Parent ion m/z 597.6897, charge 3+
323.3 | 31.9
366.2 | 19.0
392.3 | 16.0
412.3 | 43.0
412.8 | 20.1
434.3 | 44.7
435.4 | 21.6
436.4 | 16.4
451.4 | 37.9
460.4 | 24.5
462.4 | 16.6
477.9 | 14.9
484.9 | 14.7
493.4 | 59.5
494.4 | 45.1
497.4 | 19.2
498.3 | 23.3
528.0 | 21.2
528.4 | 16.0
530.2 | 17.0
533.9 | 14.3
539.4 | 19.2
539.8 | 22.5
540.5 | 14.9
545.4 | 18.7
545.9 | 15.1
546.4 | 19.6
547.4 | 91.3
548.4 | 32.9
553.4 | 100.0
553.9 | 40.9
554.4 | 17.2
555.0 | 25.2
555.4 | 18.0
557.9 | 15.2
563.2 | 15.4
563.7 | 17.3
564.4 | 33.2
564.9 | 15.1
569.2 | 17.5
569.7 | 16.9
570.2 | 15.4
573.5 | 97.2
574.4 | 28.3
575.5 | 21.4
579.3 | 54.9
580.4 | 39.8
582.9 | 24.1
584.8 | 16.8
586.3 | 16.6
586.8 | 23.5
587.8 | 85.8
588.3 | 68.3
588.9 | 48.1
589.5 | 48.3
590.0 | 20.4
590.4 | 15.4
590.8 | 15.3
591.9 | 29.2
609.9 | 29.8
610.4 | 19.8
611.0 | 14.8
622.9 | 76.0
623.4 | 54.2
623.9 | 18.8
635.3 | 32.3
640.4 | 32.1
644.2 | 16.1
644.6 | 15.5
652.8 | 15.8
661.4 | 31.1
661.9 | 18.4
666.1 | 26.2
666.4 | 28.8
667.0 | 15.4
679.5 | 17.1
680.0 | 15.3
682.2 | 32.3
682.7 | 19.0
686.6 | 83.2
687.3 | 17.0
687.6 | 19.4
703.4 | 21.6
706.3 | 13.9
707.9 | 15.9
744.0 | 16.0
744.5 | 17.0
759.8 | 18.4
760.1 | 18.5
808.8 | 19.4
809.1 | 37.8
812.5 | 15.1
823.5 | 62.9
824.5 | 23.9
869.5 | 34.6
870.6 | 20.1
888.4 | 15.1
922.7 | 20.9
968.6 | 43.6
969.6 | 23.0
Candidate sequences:
#1 (+304.21)-ELPPQVHLLTLAR [very strong, 99%]
Mods: an iTRAQ 8-plex tag on the N-terminus | Chemical formula: C75[13C]7H139N22[15N]O21 | Precursor error: -13.9 ppm | Explained intensity: 34% | Backbone bonds with an ion: 8 of 12 | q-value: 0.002 | Observed mass: 1790.047 Da
Matched peaks:
412.3 → y(7)(2+)
434.3 → b(1)
460.4 → y(4)
484.9 → b(6)(2+)
547.4 → b(2)
548.4 → b(2) M+1
553.4 → b(7)(2+)
555.4 → y(5)-H2O
573.5 → y(5)
609.9 → b(8)(2+)
622.9 → y(11)(2+)
666.4 → b(9)(2+)
679.5 → y(12)(2+)
686.6 → y(6)
809.1 → b(12)(2+)
823.5 → y(7)
824.5 → y(7) M+1
869.5 → b(5)
870.6 → b(5) M+1
922.7 → y(8)
968.6 → b(6)
969.6 → b(6) M+1

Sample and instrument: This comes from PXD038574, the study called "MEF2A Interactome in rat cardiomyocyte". The sample derives from Rattus norvegicus. Experimental condition: strain: Sprague Dawley; material: primary neonatal cardiomyocytes; treatment: anti-Flag immunoprecipitation; medium: DMEM/F12 with 10% fetal bovine serum; mixed conditions: 3 Flag-MEF2A transfected and 3 non-transfected control IPs. Proteolysis was carried out with trypsin. Mass spectrometer Orbitrap Fusion, fragmentation CID. Fragments were measured at unit resolution, so match them within 0.5 m/z.